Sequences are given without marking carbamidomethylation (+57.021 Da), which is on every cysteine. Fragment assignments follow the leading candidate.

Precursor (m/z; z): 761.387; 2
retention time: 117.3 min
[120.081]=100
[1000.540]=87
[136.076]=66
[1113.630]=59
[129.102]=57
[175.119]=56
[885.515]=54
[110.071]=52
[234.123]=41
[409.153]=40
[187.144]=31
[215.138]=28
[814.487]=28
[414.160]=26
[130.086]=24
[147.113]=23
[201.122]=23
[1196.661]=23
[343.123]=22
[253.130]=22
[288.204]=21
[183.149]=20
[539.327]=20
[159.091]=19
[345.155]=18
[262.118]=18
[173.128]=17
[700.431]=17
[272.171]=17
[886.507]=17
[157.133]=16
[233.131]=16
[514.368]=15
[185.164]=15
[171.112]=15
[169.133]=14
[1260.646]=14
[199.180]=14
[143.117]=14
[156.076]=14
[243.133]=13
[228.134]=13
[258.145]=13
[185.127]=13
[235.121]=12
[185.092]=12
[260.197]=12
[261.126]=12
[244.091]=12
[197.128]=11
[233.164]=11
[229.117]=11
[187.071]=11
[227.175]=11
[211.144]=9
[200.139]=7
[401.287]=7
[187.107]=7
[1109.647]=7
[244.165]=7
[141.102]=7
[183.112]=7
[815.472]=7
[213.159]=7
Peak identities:
* 175.119 = y1
* 288.204 = y2
* 401.287 = y3
* 514.368 = y4
* 700.431 = y6
* 814.487 = y7
* 885.515 = y8
* 1000.540 = y9
* 1113.630 = y10
* 1260.646 = y11
* 262.118 = b2
* 409.153 = b3
* 1196.661 = y11-CH4SO
* 345.155 = b3-CH4SO
* 234.123 = a2
* 120.081 = immonium F
Possible sequences:
* NFM(ox)LDANGELLIR - 99%
Modified residues: oxidation on M3; Molecular formula: C66H108N18O21S; Monoisotopic mass: 1520.7657 Da; Matched intensity: 42%; Bonds covered: 10 of 12; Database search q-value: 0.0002; Source protein: Contactin-1 (Cntn1, P12960); Location: 561-573; Protein's organism: Mus musculus; Precursor neutral mass: 1520.759 Da; Stretches of unproven order: N1-F2, G8-E9

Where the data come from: The sample analysed here came from Mus musculus. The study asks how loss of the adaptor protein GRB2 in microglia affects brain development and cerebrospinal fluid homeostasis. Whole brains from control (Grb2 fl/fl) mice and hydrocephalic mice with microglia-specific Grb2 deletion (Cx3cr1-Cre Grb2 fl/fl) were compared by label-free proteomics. Sample details: material: whole brain; genotype: microglia-specific Grb2 knockout (Cx3cr1-Cre Grb2 fl/fl); health: hydrocephalus. The peptides come from proteins digested with trypsin. MS2 spectra: HCD, acquired on Q Exactive Plus.